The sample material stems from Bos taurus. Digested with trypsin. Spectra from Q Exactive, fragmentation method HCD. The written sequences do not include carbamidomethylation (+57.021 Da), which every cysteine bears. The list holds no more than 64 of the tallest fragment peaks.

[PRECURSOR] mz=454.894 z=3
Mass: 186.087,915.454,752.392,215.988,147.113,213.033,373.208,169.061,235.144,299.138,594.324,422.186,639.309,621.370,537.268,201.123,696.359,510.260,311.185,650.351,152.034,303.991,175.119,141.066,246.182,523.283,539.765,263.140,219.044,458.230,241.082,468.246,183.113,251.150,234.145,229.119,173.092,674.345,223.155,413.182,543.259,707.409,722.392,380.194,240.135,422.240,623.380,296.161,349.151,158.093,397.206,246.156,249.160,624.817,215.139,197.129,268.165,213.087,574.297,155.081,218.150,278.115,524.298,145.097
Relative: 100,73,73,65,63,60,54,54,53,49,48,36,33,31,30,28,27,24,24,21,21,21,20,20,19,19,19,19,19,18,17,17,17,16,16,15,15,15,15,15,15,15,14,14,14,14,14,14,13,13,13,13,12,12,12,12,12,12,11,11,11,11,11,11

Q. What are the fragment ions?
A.
147.113 y1
373.208 y3
639.309 y5
752.392 y6
915.454 y7
458.230 y7++
539.765 y8++
186.087 b2
169.061 b2-NH3
158.093 a2
380.194 internal-LEH
543.259 internal-YLEH

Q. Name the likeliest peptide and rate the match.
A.
1. GQVYYLEHPEK 99%

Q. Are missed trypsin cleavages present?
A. No site was missed.

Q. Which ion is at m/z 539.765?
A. The signal at m/z 539.765 is annotated y8++: the last 8 residues (YYLEHPEK), charge 2+.

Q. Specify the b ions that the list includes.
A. b2.